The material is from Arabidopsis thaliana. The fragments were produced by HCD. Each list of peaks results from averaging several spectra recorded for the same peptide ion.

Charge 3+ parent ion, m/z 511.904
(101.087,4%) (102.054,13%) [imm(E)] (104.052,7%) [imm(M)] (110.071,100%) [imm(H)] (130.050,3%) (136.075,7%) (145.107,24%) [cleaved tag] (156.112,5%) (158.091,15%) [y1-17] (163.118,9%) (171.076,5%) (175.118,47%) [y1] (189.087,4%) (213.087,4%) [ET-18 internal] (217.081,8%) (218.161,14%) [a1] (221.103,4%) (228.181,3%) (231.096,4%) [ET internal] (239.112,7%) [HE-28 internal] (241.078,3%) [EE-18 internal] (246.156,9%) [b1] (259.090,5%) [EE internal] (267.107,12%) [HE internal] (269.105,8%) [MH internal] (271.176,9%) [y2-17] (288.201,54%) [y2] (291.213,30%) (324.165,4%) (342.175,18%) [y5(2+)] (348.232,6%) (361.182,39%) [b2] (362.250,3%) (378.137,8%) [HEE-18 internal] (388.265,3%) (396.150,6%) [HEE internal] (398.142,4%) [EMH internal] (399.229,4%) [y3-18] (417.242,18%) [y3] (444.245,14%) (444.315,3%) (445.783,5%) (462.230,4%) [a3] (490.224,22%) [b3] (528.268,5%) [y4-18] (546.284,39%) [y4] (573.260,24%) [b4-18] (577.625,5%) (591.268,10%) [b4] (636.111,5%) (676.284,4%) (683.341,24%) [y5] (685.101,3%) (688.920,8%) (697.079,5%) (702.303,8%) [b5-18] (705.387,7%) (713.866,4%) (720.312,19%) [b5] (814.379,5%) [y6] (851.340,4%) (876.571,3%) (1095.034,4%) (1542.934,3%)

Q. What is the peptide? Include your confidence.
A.
1) [+144.1021]-TDETEMHEELR (99%)

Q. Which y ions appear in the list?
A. y1, y2, y3, y4, y5 and y6.